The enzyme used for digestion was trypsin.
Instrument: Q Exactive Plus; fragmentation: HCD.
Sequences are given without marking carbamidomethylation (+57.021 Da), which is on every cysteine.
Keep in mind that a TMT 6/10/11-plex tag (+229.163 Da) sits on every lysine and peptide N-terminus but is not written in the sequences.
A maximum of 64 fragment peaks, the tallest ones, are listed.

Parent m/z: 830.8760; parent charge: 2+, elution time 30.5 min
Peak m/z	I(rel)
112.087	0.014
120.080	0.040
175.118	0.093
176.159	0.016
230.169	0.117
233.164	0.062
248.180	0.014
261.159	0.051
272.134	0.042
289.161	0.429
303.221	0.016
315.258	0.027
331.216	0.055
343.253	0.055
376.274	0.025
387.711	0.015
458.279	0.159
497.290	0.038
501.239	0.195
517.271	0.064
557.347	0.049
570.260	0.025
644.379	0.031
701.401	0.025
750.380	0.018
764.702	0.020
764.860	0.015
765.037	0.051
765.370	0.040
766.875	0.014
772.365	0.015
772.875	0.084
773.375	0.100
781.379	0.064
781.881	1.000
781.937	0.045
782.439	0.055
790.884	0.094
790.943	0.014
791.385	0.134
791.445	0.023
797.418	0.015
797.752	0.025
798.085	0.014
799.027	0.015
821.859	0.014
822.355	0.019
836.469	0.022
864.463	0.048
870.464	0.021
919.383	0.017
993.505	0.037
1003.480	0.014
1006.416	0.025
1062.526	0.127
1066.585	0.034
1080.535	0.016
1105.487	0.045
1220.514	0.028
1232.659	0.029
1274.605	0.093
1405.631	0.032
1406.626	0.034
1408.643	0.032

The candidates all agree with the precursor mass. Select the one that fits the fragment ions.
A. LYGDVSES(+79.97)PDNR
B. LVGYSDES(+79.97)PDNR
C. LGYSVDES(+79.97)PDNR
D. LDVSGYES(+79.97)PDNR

Final answer: D, LDVSGYES(+79.97)PDNR.

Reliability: firm, 99%
Identified fragments:
mz,ion
781.881,precursor-H3PO4^2+
289.161,y2
501.239,y4
458.279,b2
1062.526,b8-H3PO4
230.169,intact tag
1274.605,b10-H3PO4
175.118,y1
343.253,b1
557.347,b3
864.463,b6
1105.487,y10-H3PO4
272.134,y2-NH3
993.505,b7
644.379,b4
1220.514,y11-H3PO4
315.258,a1
1006.416,y9-H3PO4
701.401,b5
570.260,y5-H3PO4
836.469,a6
822.355,precursor-NH3^2+
919.383,y8-H3PO4
112.087,Imm-R-NH3
821.859,precursor-H2O^2+